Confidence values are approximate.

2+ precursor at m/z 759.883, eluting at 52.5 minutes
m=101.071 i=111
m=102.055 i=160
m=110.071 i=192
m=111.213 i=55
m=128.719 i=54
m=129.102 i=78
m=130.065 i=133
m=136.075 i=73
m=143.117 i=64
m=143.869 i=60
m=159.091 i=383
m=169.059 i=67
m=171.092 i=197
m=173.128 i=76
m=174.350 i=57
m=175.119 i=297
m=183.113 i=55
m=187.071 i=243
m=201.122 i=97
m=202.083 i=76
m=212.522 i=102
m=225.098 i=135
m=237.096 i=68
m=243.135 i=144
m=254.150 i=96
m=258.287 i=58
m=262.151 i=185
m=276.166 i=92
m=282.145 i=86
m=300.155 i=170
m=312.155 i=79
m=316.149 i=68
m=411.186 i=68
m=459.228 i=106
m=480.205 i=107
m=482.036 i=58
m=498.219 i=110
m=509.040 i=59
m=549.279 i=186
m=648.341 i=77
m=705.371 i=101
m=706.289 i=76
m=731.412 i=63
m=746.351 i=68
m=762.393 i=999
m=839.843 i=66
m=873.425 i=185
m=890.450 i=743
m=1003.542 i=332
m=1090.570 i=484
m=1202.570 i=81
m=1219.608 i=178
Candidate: EGLESLQGGVC(+57.02)LTR
Probability: 0.99
Monoisotopic mass: 1517.7508 Da | Bond coverage: 10 of 13 | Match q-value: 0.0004 | Neutral mass: 1517.751 Da | Residues whose order the peaks leave open: E1-G2, G9-V10, C11-L12
Peak identities: [(175.119, "y1"), (276.166, "y2"), (549.279, "y4"), (705.371, "y6"), (762.393, "y7"), (890.450, "y8"), (1003.542, "y9"), (1090.570, "y10"), (1219.608, "y11"), (187.071, "b2"), (300.155, "b3"), (873.425, "y8-NH3"), (1202.570, "y11-NH3"), (169.059, "b2-H2O"), (282.145, "b3-H2O"), (411.186, "b4-H2O"), (498.219, "b5-H2O"), (102.055, "a1"), (173.128, "internal SL-CO"), (183.113, "internal SL-H2O"), (201.122, "internal SL"), (243.135, "internal LE"), (101.071, "imm. Q")]

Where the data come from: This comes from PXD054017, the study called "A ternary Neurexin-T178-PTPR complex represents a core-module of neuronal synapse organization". Species listed for the study: Mus musculus and Rattus norvegicus. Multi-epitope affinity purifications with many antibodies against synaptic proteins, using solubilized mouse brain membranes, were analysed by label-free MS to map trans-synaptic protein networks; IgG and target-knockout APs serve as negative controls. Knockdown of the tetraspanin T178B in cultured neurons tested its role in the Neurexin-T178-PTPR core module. Cleavage enzyme: trypsin.